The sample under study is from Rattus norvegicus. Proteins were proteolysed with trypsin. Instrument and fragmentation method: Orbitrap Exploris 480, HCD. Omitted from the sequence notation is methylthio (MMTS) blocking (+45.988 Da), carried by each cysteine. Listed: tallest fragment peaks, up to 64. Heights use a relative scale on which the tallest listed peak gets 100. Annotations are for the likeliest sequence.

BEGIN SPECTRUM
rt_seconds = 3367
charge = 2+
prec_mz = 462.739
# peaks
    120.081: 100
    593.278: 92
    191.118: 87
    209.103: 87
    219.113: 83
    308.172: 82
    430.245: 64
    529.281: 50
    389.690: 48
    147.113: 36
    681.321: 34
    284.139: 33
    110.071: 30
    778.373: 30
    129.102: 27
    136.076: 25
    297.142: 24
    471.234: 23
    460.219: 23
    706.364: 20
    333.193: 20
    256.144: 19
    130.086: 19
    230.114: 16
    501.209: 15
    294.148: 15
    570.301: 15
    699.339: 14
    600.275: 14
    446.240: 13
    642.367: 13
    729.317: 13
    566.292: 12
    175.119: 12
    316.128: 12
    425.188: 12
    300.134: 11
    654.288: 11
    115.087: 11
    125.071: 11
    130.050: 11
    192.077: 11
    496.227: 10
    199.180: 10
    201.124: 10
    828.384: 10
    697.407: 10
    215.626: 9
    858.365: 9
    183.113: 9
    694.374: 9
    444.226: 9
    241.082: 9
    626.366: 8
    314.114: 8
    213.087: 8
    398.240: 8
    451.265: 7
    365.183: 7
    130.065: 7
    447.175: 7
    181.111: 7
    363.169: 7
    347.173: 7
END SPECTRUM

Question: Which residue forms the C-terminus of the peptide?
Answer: Lysine, written K.

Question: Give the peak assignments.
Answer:
immonium F: 120.081
y1-H2O+: 129.102
y1-NH3+: 130.086
y1+: 147.113
a2+: 191.118
b2+: 219.113
y2+: 294.148
y5++: 297.142
y3+: 425.188
internal-PAMM[Oxidation]: 447.175
y4+: 496.227
y5-CH4SO+: 529.281
y5+: 593.278
y6-CH4SO+: 642.367
y6+: 706.364

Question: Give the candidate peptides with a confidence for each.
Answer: AFLPAMM[Oxidation]K
Probability: 95%

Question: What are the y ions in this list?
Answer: y1, y2, y3, y4, y5 and y6.

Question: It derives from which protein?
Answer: Estradiol 17-beta-dehydrogenase 11 (Hsd17b11, Q6AYS8), residues 154 to 161; it is shared, with other genes numbering 1.